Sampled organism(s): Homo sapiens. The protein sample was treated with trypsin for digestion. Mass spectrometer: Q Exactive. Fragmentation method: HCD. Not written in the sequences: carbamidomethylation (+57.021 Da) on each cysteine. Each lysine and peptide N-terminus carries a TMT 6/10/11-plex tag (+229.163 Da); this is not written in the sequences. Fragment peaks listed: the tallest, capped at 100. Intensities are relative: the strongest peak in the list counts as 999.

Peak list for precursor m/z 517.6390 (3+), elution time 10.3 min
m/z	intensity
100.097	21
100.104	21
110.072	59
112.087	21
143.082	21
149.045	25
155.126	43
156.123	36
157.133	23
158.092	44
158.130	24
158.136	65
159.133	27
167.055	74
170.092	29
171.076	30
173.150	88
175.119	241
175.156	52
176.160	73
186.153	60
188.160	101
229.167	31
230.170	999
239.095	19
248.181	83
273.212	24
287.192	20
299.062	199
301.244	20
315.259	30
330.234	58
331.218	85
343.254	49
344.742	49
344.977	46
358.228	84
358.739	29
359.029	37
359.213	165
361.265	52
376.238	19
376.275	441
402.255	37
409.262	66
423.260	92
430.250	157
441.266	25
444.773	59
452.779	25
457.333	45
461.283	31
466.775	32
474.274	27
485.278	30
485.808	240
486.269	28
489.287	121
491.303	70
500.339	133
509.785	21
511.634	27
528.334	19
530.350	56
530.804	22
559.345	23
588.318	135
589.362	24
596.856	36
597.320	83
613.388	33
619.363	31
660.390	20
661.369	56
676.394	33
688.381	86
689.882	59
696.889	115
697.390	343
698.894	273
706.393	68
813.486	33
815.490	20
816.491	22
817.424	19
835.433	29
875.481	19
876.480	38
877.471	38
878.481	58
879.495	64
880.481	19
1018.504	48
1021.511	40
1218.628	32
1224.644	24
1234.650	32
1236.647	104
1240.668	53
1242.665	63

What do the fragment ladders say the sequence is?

Converting the precursor at m/z 517.6390 (3+) to neutral mass gives 1549.895 Da.

In the y series, reading runs from the C-terminus and begins at water plus a proton (19.018):
y1 376.275: +357.257 = K(+229.16)
y2 491.303: +115.028 = D
y3 619.363: +128.060 = Q
y4 706.393: +87.030 = S
y5 835.433: +129.040 = E
The last y ion falls 715.47 short of MH+, which corresponds to a mass that would fit E + K(+229.16), after taking off the terminal +229.16

Putting the steps together: [715.47]ESQDK. This is not a full sequence.

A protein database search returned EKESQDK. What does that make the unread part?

715.47: [TMT6plex]-EK[TMT6plex], 715.463 by calculation
Its calculated mass is 1549.892 Da, and the precursor gives 1549.895.

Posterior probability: 99%
Fragment ions: {"y1 +K": 376.275, "y2 +D": 491.303, "y3 +Q": 619.363, "y4 +S": 706.393, "y5 +E": 835.433, "y6²⁺ +K": 596.856, "b1 +E": 359.213, "b2²⁺ +K": 358.739, "b3²⁺ +E": 423.260, "b4²⁺ +S": 466.775, "b5²⁺ +Q": 530.804, "b6²⁺ +D": 588.318, "y2-NH3": 474.274, "y4-H2O": 688.381, "y5-H2O": 817.424, "a1": 331.218, "parent-H2O³⁺": 511.634, "whole tag": 230.170}